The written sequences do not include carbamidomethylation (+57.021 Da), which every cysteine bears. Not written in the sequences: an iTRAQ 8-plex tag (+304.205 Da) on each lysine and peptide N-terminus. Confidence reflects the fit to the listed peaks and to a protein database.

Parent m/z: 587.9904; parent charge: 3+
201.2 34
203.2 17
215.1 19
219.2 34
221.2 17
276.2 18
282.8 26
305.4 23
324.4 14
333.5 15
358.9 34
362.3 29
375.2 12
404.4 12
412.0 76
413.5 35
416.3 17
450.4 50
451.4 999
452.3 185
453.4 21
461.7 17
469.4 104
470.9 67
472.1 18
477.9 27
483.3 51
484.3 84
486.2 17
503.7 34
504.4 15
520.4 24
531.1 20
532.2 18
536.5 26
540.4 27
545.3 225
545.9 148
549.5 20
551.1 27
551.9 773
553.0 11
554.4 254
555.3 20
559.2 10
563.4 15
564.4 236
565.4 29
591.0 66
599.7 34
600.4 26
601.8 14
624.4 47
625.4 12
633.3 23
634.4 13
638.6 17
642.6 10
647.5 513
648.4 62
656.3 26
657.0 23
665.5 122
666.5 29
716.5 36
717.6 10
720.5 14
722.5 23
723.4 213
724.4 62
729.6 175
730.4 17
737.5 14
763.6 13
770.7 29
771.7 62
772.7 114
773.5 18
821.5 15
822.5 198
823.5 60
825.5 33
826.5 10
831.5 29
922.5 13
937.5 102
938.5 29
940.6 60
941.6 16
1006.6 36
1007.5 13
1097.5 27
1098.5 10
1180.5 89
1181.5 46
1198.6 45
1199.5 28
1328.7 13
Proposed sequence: FGDVVDCTLK (confident)
Modifications: only the fixed ones
Formula: C64[13C]14H128N18[15N]2O23S
Precursor mass error: -5.6 ppm
Share of listed intensity explained: 50%
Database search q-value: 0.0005
Order taken from the database: F1-D3
Marked peaks: y2++ (282.8), b5++ (412.0), y4++ (413.5), y1 (451.4), b6++ (469.4), y5++ (470.9), y6++ (520.4), b7-H2O++ (540.4), y2 (564.4), y2 isotope (565.4), b3 (624.4), b3 isotope (625.4), b9-H2O++ or y3-H2O (647.5), y3 (665.5), y3 isotope (666.5), b4 (723.4), b4 isotope (724.4), b5 (822.5), b5 isotope (823.5), y4 (825.5), y4 isotope (826.5), b6 (937.5), b6 isotope (938.5), y5 (940.6), y5 isotope (941.6), b7 (1097.5), b7 isotope (1098.5), b8-H2O (1180.5), b8-H2O isotope (1181.5), b8 (1198.6), b8 isotope (1199.5)

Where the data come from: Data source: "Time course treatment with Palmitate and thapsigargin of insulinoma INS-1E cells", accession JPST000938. The sample analysed here came from Rattus rattus. Peptides were generated by digestion with trypsin. The spectra come from LTQ Orbitrap Velos, and fragmentation was by CID. The fragment scans are low resolution (about ±0.5 m/z).